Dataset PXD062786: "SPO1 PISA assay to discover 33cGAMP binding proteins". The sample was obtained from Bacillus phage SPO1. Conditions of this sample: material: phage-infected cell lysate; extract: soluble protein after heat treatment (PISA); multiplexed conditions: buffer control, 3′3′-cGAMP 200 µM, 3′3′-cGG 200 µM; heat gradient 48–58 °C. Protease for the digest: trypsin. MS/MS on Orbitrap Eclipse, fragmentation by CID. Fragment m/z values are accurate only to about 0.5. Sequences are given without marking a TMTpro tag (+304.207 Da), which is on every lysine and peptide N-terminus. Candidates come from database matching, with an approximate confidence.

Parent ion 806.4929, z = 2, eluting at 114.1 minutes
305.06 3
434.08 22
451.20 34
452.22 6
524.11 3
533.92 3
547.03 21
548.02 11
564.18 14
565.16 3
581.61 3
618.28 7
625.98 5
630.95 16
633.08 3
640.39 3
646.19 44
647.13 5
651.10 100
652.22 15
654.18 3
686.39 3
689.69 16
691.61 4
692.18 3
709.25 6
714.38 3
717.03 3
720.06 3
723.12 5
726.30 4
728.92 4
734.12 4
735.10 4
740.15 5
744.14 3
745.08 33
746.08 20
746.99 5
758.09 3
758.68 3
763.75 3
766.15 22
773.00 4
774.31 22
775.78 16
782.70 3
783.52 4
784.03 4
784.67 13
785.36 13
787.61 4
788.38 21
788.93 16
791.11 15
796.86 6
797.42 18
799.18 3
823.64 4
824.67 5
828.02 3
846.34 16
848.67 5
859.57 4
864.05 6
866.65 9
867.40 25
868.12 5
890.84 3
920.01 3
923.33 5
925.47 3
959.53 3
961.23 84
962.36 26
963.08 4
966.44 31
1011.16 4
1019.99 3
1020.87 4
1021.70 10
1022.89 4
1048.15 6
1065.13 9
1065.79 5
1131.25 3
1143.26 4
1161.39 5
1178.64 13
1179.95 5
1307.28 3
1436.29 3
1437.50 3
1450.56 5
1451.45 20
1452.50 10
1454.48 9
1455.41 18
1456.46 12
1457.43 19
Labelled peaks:
y1 +K: 451.20
y2 +I: 564.18
y3 +S: 651.10
y4 +N(deam): 766.15
y5 +T: 867.40
y6 +V: 966.44
y8 +LV: 1178.64
b1 +E: 434.08
b2 +L: 547.03
b3 +V: 646.19
b4 +V: 745.08
b5 +T: 846.34
b6 +N(deam): 961.23
a3: 618.28
parent-H2O++: 797.42
y1 M+1: 452.22
y2 M+1: 565.16
b3 M+1: 647.13
y3 M+1: 652.22
b4 M+1: 746.08
b6 M+1: 962.36
Candidate: ELVVTN(deam)SIK 0.99
Molecular formula: C60[13C]14H128N12[15N]4O22 | Theoretical neutral mass: 1610.9740 Da | Precursor error: -1.7 ppm | Intensity explained: 52% | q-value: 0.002 | Measured neutral mass: 1610.971 Da | Residues whose order the peaks leave open: none